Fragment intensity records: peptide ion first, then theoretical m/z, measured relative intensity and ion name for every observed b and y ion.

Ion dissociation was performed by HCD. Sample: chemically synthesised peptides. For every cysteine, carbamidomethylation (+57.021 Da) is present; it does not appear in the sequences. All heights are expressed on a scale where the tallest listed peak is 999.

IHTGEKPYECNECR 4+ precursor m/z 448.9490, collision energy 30
168.0784 [22] [y2^2]
175.1190 [394] [y1]
251.1503 [865] [b2]
269.6346 [31] [b5^2]
333.6821 [22] [b6^2]
335.1496 [999] [y2]
352.1979 [169] [b3]
352.5101 [18] [b9^3]
382.2085 [43] [b7^2]
409.2194 [54] [b4]
463.7402 [375] [b8^2]
464.1922 [344] [y3]
528.2615 [287] [b9^2]
538.2620 [165] [b5]
578.2351 [170] [y4]
665.2982 [28] [b11^2]
666.3569 [70] [b6]
738.2657 [41] [y5]

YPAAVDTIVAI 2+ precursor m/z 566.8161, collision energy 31
132.1019 [999] [y1]
203.1390 [741] [y2]
403.1976 [165] [b4]
617.2930 [230] [b6]
718.3406 [428] [b7]
831.4247 [598] [b8]
930.4931 [249] [b9]

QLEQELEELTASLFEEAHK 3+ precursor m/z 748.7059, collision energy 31
147.1128 [326] [y1]
242.1499 [204] [b2]
284.1717 [265] [y2]
355.2088 [203] [y3]
371.1925 [457] [b3]
380.6848 [217] [y6^2]
613.2940 [491] [y5]
687.8486 [263] [y12^2]
752.3699 [525] [y13^2]
760.3624 [773] [y6]
808.9119 [415] [y14^2]
873.4332 [845] [y15^2]
873.4465 [845] [y7]
937.4625 [503] [y16^2]
960.4785 [913] [y8]
1031.5156 [817] [y9]
1132.5634 [999] [y10]

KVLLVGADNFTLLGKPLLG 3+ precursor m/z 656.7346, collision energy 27
189.1234 [129] [y2]
228.1707 [31] [b2]
341.2547 [50] [b3]
349.2340 [50] [y7^2]
399.2602 [268] [y4]
405.7760 [51] [y8^2]
454.3388 [117] [b4]
455.7715 [31] [b9^2]
456.2999 [19] [y9^2]
527.3552 [74] [y5]
529.3057 [94] [b10^2]
553.4072 [177] [b5]
579.8295 [220] [b11^2]
584.3766 [999] [y6]
636.3715 [106] [b12^2]
681.4658 [31] [b7]
692.9136 [48] [b13^2]
697.4607 [622] [y7]
721.4243 [14] [b14^2]
785.4718 [36] [b15^2]
796.4927 [52] [b8]
810.5447 [312] [y8]
890.5402 [213] [b17^2]
910.5356 [144] [b9]
911.5924 [166] [y9]
1057.6040 [104] [b10]
1158.6517 [130] [b11]
1271.7358 [104] [b12]

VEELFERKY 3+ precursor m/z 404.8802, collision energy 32
182.0812 [137] [y1]
229.1183 [204] [b2]
233.6423 [26] [y3^2]
298.1635 [18] [y4^2]
310.1761 [97] [y2]
358.1609 [38] [b3]
371.6978 [387] [y5^2]
428.2398 [375] [y6^2]
452.2322 [6] [b7^2]
466.2773 [373] [y3]
471.2449 [4] [b4]
492.7611 [147] [y7^2]
516.2797 [4] [b8^2]
557.2824 [154] [y8^2]
595.3198 [585] [y4]
742.3882 [999] [y5]
855.4723 [417] [y6]
984.5149 [38] [y7]

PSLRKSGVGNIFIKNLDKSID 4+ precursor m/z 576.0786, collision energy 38
134.0448 [283] [y1]
185.0921 [174] [b2]
227.6423 [19] [b4^2]
247.1288 [184] [y2]
291.6897 [24] [b5^2]
298.1761 [22] [b3]
334.1609 [23] [y3]
335.2057 [49] [b6^2]
363.7165 [23] [b7^2]
398.2239 [48] [y10^3]
413.2507 [127] [b8^2]
441.7614 [156] [b9^2]
454.2773 [62] [b4]
462.2558 [202] [y4]
466.7560 [107] [y8^2]
498.7829 [999] [b10^2]
537.9825 [53] [b15^3]
555.3250 [996] [b11^2]
575.6772 [29] [b16^3]
577.2828 [205] [y5]
582.3722 [65] [b5]
596.8323 [40] [y10^2]
614.0195 [35] [b17^3]
628.8591 [449] [b12^2]
653.3743 [138] [y11^2]
685.4012 [143] [b13^2]
685.7285 [82] [b19^3]
690.3668 [109] [y6]
726.4257 [58] [b7]
735.4181 [94] [y20^3]
749.4487 [101] [b14^2]
804.4098 [204] [y7]
806.4701 [71] [b15^2]
825.4941 [92] [b8]
863.0121 [49] [b16^2]
882.5156 [99] [b9]
920.5256 [60] [b17^2]
932.5048 [170] [y8]
984.5731 [45] [b18^2]
996.5585 [161] [b10]
1045.5887 [65] [y9]
1109.6426 [42] [b11]
1192.6572 [35] [y10]
1256.7109 [63] [b12]

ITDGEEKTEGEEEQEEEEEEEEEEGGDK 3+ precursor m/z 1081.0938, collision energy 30
147.1128 [181] [y1]
215.1390 [471] [b2]
262.1397 [133] [y2]
319.1612 [187] [y3]
330.1660 [91] [b3]
376.1827 [999] [y4]
505.2253 [728] [y5]
595.2646 [95] [b11^2]
634.2679 [675] [y6]
645.2726 [184] [b6]
659.7859 [99] [b12^2]
724.3072 [194] [b13^2]
763.3104 [640] [y7]
773.3676 [175] [b7]
788.3365 [157] [b14^2]
852.8578 [209] [b15^2]
892.3530 [872] [y8]
917.3791 [84] [b16^2]
1003.4578 [419] [b9]
1021.3956 [929] [y9]
1060.4794 [180] [b10]
1150.4382 [874] [y10]
1189.5219 [422] [b11]
1279.4808 [792] [y11]
1318.5645 [306] [b12]
1408.5234 [711] [y12]
1447.6071 [413] [b13]
1456.5577 [91] [y25^2]
1490.5709 [69] [b26^2]
1514.0713 [138] [y26^2]
1537.5660 [581] [y13]
1575.6656 [165] [b14]
1666.6086 [212] [y14]